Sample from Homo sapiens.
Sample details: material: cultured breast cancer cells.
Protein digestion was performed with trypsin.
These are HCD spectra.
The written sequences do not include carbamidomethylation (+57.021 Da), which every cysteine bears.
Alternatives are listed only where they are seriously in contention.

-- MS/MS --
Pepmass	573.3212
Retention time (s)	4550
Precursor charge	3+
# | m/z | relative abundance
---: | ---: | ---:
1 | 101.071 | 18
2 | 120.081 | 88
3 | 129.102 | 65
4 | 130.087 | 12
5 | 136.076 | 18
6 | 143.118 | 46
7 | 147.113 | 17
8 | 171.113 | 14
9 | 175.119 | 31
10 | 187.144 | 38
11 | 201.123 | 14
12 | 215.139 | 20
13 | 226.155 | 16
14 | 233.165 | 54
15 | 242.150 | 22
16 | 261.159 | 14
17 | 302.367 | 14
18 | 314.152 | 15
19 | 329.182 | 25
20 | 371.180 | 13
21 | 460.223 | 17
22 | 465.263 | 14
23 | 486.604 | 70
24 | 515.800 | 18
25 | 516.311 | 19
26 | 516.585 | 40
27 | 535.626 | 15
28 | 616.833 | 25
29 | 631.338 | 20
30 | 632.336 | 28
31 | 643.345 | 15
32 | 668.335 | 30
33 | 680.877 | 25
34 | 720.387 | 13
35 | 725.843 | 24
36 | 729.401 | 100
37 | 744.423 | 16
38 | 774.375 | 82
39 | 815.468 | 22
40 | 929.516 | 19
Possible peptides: {"LFPKSDSKALDLLDR": "99%"}
Mass error: +0.4 ppm
Backbone bonds with an ion: 10 of 14
Protein: Mitogen-activated protein kinase 3 (MAPK3, P27361)
Position in protein: 295-309
Taxon: Homo sapiens
What each peak is: 729.40 y13²⁺, 120.08 immonium F, 486.60 y13³⁺, 233.17 a2, 175.12 y1, 616.83 y11²⁺, 680.88 y12²⁺, 815.47 y7, 631.34 y5, 516.31 y4, 515.80 y9²⁺, 744.42 y6, 643.35 int. PKSDSK, 535.63 y14³⁺, 261.16 b2, 720.39 y13-H2O²⁺